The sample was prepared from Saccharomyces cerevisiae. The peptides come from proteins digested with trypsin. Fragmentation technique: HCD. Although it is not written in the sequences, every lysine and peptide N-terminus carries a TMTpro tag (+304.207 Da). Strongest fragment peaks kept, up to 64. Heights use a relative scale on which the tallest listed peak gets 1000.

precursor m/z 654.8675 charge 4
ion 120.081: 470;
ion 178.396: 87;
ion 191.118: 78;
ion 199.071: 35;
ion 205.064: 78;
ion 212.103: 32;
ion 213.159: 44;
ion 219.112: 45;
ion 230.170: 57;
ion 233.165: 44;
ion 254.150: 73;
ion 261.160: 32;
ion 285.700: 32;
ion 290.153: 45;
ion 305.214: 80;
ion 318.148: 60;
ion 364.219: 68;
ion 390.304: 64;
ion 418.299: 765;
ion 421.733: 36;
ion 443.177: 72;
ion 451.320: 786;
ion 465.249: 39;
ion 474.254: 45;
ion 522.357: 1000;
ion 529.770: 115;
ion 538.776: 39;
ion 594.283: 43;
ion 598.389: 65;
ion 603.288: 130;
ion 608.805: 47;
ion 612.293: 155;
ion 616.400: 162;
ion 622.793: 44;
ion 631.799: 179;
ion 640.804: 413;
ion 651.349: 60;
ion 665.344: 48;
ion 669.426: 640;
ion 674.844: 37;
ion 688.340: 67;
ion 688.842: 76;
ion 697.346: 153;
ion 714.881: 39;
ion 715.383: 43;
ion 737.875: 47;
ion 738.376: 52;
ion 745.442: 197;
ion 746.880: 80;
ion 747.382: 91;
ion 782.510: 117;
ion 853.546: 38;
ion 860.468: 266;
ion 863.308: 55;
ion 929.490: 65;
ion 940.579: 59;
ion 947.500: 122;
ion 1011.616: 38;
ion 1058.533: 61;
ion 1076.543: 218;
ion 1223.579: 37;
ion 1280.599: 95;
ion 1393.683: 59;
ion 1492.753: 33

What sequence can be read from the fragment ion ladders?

The precursor, m/z 654.8675 with charge state 4+, has neutral mass 2615.441 Da.

Start at 19.018 (water plus a proton) and follow the y series from the C-terminus:
y1 451.320: +432.302 = K(+304.21)
y2 522.357: +71.037 = A
y3 669.426: +147.069 = F
y4 782.510: +113.084 = L/I
y5 853.546: +71.036 = A
y6 940.579: +87.033 = S
y7 1011.616: +71.037 = A
From the final y ion to the full peptide (MH+): 1604.83 = residues left unassigned

b ions read from the N-terminal end; the starting point is a proton (1.007):
b1 418.299: +417.292 = L/I with the terminal +304.21
b3 616.400: +198.101 = tentatively P + T, order unknown
b4 745.442: +129.042 = E
b5 860.468: +115.026 = D
b6 947.500: +87.032 = S
b7 1076.543: +129.043 = E
b8 1223.579: +147.036 = M(+15.99)
b9 1280.599: +57.020 = G
b10 1393.683: +113.084 = L/I
b11 1492.753: +99.070 = V

Given the precursor mass, the b ion at 1492.753 and the y ion at 1011.616 break bonds that are 113.09 apart: L/I

Together the steps give L(198.101 Da)EDSEM[Oxidation]GLVLASALFAK, with each open stretch written as its mass. Each L may be isoleucine.

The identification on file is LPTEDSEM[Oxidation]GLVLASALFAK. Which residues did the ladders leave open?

PT weighs 198.100, for the gap of 198.101.
Calculated mass 2615.438 Da; observed 2615.441 Da.

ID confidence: very high
Fragment ions:
451.32	y1 +K
522.36	y2 +A
669.43	y3 +F
782.51	y4 +L
853.55	y5 +A
940.58	y6 +S
1011.62	y7 +A
418.30	b1 +L
616.40	b3 +PT
745.44	b4 +E
860.47	b5 +D
947.50	b6 +S
1076.54	b7 +E
1223.58	b8 +M[Oxidation]
1280.60	b9 +G
1393.68	b10 +L
1492.75	b11 +V
598.39	b3-H2O
929.49	b6-H2O
1058.53	b7-H2O
390.30	a1
191.12	FA-CO internal
205.06	M[Oxidation]G internal
213.16	LV internal
219.11	FA internal
233.17	LF-CO internal
261.16	LF internal
318.15	M[Oxidation]GL internal
443.18	PTED internal
120.08	immonium F
305.21	tag ion